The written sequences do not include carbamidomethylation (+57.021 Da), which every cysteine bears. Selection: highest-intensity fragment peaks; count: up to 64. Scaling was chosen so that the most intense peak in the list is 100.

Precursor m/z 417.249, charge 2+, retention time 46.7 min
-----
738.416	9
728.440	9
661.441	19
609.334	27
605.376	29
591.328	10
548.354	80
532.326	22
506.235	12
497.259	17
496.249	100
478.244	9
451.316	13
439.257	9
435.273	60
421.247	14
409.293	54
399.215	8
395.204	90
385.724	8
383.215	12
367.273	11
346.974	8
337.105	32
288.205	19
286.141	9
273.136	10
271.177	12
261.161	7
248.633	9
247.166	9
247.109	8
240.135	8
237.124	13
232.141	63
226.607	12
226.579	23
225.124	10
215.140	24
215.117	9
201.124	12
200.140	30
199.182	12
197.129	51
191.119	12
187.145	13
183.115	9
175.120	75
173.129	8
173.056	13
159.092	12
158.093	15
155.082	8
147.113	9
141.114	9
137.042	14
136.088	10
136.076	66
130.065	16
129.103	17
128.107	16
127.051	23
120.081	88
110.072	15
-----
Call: GDILFLR
P(correct): 50%
Lower-ranked matches: GDLLFLR 50%
The sequence fits with Ile and with Leu.
Identified fragments (best match):
imm F 120.081
y4 548.354
y1 175.120
y3 435.273
y2 288.205
y5 661.441
y1-NH3 158.093
b2 173.056
y2-NH3 271.177
b3 286.141

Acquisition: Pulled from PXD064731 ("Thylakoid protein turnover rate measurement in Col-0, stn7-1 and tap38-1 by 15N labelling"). Origin (species): Arabidopsis thaliana. Sample details: strain: Col-0; genotype: wild type; treatment: 15N metabolic labelling. Proteolytic enzyme: trypsin. Measured on Orbitrap Exploris 240 (HCD).